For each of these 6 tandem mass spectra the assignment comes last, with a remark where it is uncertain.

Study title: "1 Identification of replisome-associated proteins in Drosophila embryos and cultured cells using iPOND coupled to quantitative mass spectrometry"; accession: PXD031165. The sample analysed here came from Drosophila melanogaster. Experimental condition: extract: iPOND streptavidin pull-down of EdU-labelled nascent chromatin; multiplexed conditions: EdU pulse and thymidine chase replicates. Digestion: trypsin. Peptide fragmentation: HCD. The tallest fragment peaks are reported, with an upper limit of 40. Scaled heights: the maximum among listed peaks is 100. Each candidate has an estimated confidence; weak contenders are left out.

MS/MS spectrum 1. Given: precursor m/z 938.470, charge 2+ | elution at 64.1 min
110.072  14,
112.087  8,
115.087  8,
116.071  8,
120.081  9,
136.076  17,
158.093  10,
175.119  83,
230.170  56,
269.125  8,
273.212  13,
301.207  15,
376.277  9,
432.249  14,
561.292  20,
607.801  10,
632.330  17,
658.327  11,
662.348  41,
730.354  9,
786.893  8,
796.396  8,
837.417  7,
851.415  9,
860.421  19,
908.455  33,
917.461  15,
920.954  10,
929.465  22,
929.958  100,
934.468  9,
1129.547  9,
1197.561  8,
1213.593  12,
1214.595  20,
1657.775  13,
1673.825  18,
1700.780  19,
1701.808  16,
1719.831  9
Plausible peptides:
1. (tmt)-AMEAYRFDSSALER isolated at M+1	0.90
Assigned peaks:
m/z 112.087: imm. R-NH3
m/z 120.081: imm. F
m/z 136.076: imm. Y
m/z 158.093: y1-NH3
m/z 175.119: y1
m/z 230.170: intact tag
m/z 273.212: a1
m/z 301.207: b1
m/z 432.249: b2
m/z 561.292: b3
m/z 632.330: b4
m/z 662.348: y6
m/z 934.468: b6-NH3
m/z 1213.593: b8
m/z 1214.595: b8 iso1

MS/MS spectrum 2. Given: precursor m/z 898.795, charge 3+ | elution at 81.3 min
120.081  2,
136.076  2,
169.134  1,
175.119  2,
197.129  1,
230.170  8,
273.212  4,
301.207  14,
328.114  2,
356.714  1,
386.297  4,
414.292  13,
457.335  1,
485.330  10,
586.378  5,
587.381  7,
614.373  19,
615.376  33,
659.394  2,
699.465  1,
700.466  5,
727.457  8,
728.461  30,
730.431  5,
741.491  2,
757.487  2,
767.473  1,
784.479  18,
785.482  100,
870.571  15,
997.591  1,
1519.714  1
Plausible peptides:
1. (tmt)-QLSTAPVALPDDLTDLAQM(ox)EYR isolated at M+2	0.55
Assigned peaks:
m/z 136.076: imm. Y
m/z 175.119: y1
m/z 230.170: intact tag
m/z 659.394: b4
m/z 730.431: b5
m/z 997.591: b8

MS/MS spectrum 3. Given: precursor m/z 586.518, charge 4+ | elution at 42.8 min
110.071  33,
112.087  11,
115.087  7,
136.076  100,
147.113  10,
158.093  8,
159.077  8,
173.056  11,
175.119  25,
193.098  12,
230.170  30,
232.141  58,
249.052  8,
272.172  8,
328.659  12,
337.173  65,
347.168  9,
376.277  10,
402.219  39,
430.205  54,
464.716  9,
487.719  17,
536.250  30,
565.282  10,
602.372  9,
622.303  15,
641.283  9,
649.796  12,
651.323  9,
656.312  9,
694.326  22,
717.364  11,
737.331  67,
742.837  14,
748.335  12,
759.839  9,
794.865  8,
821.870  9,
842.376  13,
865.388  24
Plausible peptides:
1. (tmt)-GDYGDAGYQGRDGEP(ox)GRDGR	0.70
Assigned peaks:
m/z 112.087: imm. R-NH3
m/z 136.076: imm. Y
m/z 158.093: y1-NH3
m/z 173.056: internal-GD
m/z 175.119: y1
m/z 230.170: intact tag
m/z 232.141: y2
m/z 328.659: y6-NH3++
m/z 337.173: y6++
m/z 347.168: y3
m/z 402.219: b2
m/z 430.205: y8++
m/z 487.719: y9++
m/z 536.250: y15+++
m/z 565.282: b3
m/z 622.303: b4
m/z 649.796: y12-NH3++
m/z 656.312: y6-NH3
m/z 737.331: b5
m/z 742.837: b12++
m/z 759.839: y14-NH3++
m/z 794.865: y15-H2O++
m/z 842.376: y8-NH3
m/z 865.388: b7

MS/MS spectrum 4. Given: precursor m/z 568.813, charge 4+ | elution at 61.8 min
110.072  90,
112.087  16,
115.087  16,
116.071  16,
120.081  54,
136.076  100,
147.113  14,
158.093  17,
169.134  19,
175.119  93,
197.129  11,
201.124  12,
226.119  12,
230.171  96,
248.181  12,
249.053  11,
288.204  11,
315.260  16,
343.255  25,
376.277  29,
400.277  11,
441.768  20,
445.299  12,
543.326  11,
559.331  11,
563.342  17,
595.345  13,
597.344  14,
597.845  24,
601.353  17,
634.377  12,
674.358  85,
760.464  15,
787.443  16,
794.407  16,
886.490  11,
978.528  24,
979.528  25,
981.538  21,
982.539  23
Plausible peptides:
1. (tmt)-ISEDIQYPVDHTSIIRR isolated at M+1	0.90
Assigned peaks:
m/z 110.072: imm. H
m/z 112.087: imm. R-NH3
m/z 136.076: imm. Y
m/z 158.093: y1-NH3
m/z 169.134: internal-PV-CO
m/z 175.119: y1
m/z 197.129: internal-PV
m/z 201.124: internal-SI
m/z 230.171: intact tag
m/z 315.260: a1
m/z 343.255: b1
m/z 441.768: y7++
m/z 559.331: b3
m/z 597.344: y10++
m/z 597.845: y10++ iso1
m/z 674.358: b4
m/z 787.443: b5

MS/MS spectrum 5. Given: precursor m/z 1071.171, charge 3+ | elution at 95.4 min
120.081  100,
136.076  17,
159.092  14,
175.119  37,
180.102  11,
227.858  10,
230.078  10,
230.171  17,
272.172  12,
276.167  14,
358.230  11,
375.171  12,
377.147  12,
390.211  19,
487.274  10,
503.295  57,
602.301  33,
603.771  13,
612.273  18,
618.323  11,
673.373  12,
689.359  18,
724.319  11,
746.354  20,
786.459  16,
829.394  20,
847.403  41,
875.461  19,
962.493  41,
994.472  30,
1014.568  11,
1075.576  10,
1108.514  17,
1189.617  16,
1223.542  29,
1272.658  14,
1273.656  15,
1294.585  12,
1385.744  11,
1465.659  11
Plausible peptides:
1. (tmt)-QEDSGTFNDATSFMLM(ox)NLSSVADLNTR isolated at M+2	0.50
2. (tmt)-QEDSGTFNDATSFM(ox)LMNLSSVADLNTR isolated at M+2	0.50
These differ only in where the modification sits.
Assigned peaks (top candidate):
m/z 120.081: imm. F
m/z 175.119: y1
m/z 230.078: internal-ND
m/z 230.171: intact tag
m/z 276.167: y2
m/z 358.230: b1
m/z 375.171: internal-LM(ox)N
m/z 377.147: internal-FND
m/z 390.211: y3
m/z 487.274: b2
m/z 503.295: y4
m/z 602.301: b3
m/z 618.323: y5
m/z 689.359: y6
m/z 746.354: b5
m/z 829.394: b6-H2O
m/z 847.403: b6
m/z 875.461: y8
m/z 962.493: y9
m/z 994.472: b7
m/z 1075.576: y10
m/z 1108.514: b8
m/z 1189.617: y11
m/z 1223.542: b9
m/z 1272.658: y12-CH4SO
m/z 1273.656: y12-CH4SO iso1
m/z 1294.585: b10
m/z 1385.744: y13-CH4SO

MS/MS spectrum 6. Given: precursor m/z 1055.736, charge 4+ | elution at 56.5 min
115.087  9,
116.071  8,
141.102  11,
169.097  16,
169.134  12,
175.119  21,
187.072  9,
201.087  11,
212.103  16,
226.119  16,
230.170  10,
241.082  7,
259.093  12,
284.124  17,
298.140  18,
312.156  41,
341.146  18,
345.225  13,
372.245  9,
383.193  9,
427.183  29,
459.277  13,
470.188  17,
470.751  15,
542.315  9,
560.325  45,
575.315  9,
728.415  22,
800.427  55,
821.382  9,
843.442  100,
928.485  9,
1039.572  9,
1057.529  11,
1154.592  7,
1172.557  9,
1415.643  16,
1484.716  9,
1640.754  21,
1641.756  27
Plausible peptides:
1. (tmt)-AASTPADPVDAEEPAEEPTPNEEPQGGEDEQPQTEAVR isolated at M+3	0.90
Assigned peaks:
m/z 141.102: internal-PA-CO
m/z 169.097: internal-PA
m/z 175.119: y1
m/z 187.072: internal-AD
m/z 201.087: internal-AE
m/z 212.103: internal-PN
m/z 226.119: internal-PQ
m/z 230.170: intact tag
m/z 241.082: internal-EE-H2O
m/z 259.093: internal-EE
m/z 284.124: internal-PAD
m/z 298.140: internal-EPA
m/z 312.156: internal-DPV
m/z 341.146: internal-PNE
m/z 345.225: y3
m/z 372.245: b2
m/z 383.193: internal-ADPV
m/z 427.183: internal-DPVD
m/z 459.277: b3
m/z 470.188: internal-PNEE
m/z 542.315: b4-H2O
m/z 560.325: b4
m/z 575.315: y5
m/z 728.415: b6
m/z 800.427: y7
m/z 843.442: b7
m/z 928.485: y8
m/z 1039.572: b9
m/z 1057.529: y9
m/z 1154.592: b10
m/z 1172.557: y10
m/z 1415.643: y13
m/z 1640.754: y15
m/z 1641.756: y15 iso1